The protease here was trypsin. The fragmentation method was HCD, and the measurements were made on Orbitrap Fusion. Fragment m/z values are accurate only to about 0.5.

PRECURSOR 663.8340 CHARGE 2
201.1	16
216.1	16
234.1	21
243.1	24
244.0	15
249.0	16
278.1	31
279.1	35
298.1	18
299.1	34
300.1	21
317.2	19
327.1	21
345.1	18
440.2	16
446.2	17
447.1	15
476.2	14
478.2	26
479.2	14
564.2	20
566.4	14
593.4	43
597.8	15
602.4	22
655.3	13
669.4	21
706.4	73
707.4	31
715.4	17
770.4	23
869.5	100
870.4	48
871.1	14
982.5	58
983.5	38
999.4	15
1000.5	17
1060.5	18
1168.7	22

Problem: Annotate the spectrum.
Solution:
869.5,y7
706.4,y6
982.5,y8
870.4,y7 isotope
593.4,y5
983.5,y8 isotope
707.4,y6 isotope
278.1,y2
478.2,y4
1168.7,y10
327.1,b4-H2O
317.2,a4
345.1,b4
216.1,b3
440.2,b5-H2O

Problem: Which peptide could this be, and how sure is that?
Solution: GTGELYLDSIMK
How sure: secure, 99%

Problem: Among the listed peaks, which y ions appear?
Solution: y2, y4, y5, y6, y7, y8 and y10.

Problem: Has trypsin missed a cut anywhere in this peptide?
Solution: Missed cleavages: none.

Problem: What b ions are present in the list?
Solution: b3 and b4.

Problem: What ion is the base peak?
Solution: That peak, m/z 869.5, is y7: the last 7 residues (YLDSIMK), charge 1+.